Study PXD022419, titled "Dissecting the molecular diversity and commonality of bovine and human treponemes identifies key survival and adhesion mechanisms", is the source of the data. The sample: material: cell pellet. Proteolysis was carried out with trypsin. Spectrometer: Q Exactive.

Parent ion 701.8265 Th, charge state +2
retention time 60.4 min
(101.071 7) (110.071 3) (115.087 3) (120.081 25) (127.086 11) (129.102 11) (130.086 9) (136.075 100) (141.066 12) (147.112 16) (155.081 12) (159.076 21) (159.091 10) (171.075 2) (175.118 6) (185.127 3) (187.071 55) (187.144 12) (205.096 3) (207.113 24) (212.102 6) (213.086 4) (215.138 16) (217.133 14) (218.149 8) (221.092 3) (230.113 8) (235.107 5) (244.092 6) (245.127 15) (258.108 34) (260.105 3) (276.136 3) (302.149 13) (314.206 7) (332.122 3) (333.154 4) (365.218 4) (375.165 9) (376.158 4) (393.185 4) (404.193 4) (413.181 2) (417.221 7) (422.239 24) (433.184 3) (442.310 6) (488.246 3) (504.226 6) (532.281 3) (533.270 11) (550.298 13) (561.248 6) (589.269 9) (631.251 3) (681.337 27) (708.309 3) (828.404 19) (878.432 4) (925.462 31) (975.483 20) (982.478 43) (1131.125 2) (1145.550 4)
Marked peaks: 101.071: Imm-Q, 120.081: Imm-F, 127.086: int. GP-28, 129.102: y1-18, 130.086: y1-17, 136.075: Imm-Y, 147.112: y1, 155.081: int. GP, 159.076: a2, 187.071: b2, 205.096: int. GF, 207.113: int. AY-28, 217.133: int. PF-28, 218.149: y2, 221.092: int. YG, 230.113: a3, 235.107: int. AY, 245.127: int. PF, 258.108: b3, 260.105: int. MQ, 276.136: int. GFA, 302.149: int. GPF, 333.154: int. QGF, 365.218: y3, 404.193: int. QGFA, 422.239: y4, 504.226: int. PFMQ, 533.270: y5-17, 550.298: y5, 561.248: int. PFMQG, 681.337: y6, 828.404: y7, 925.462: y8, 982.478: y9, 1145.550: y10
ID: ADAYGPFMQGFAK (confidence 0.99)
Formula: C65H91N15O18S
Theoretical neutral mass: 1401.6387 Da
Mass error: -0.2 ppm
Intensity explained: 77%
Backbone bonds with an ion: 11 of 12
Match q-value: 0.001
Neutral mass: 1401.638 Da
Order taken from the database: A1-D2